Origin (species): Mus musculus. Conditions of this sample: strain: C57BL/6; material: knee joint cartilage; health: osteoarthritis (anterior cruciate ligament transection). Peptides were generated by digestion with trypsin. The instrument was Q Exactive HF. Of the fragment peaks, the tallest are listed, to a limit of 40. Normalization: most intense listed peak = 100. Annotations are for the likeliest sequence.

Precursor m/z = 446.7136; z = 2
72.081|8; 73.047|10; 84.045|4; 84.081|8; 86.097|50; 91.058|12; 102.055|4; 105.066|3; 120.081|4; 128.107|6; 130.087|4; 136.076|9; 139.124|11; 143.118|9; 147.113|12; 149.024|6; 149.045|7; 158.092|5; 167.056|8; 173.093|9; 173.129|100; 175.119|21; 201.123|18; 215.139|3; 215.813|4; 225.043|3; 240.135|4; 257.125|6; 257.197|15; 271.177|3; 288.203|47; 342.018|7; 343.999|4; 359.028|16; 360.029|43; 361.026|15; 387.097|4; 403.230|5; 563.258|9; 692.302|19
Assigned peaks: {"a(2)": 173.13, "Imm-L/I": 86.10, "y(2)": 288.20, "y(1)": 175.12, "y(5)": 692.30, "b(2)": 201.12, "y(4)": 563.26, "y(3)": 403.23, "y(1)-17": 158.09, "Imm-E-18": 84.05, "Imm-E": 102.06, "y(2)-17": 271.18}
Likeliest peptide: SIEC(cam)DIR
Conf.: 0.98
Matched intensity: 53%; Bonds covered: 5 of 6; Protein match: Proliferation marker protein Ki-67 (Mki67, E9PVX6); Observed mass: 891.413 Da; Order not shown by the fragments: S1-I2